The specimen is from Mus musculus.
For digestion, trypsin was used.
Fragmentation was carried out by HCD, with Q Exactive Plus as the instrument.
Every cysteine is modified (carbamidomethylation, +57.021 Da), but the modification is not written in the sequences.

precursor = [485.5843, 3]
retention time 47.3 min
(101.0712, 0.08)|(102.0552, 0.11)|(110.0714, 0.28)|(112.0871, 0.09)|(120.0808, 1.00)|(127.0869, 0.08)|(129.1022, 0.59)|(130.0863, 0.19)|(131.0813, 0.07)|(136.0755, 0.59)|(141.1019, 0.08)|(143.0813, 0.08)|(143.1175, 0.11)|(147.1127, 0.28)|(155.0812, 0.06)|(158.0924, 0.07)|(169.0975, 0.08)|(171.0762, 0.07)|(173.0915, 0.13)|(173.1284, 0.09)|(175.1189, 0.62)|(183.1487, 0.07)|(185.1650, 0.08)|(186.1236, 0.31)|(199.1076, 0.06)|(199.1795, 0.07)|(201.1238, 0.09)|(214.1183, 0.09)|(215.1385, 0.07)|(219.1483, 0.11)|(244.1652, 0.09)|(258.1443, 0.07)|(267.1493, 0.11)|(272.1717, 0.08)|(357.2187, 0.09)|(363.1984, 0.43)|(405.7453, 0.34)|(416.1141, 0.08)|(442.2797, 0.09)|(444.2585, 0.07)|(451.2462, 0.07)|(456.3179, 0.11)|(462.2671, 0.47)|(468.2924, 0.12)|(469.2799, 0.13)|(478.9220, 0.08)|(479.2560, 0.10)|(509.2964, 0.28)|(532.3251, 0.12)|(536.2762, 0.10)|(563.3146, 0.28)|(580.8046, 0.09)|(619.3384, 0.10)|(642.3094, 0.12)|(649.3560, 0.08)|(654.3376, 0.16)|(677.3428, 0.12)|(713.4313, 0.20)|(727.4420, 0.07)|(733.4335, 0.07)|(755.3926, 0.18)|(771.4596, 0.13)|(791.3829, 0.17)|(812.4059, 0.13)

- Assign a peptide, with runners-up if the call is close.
  FFRPENTTVSTR
Match probability: 0.99
Other candidates: none close

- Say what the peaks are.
  175.1189 (y1), 363.1984 (y3), 462.2671 (y4), 563.3146 (y5), 580.8046 (y10²⁺), 654.3376 (y11²⁺), 451.2462 (b3), 677.3428 (b5), 791.3829 (b6), 158.0924 (y1-NH3), 444.2585 (y4-H2O), 267.1493 (a2), 642.3094 (int PENTTV), 102.0552 (Imm-E), 112.0871 (Imm-R-NH3), 120.0808 (Imm-F)

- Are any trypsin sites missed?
  It has none.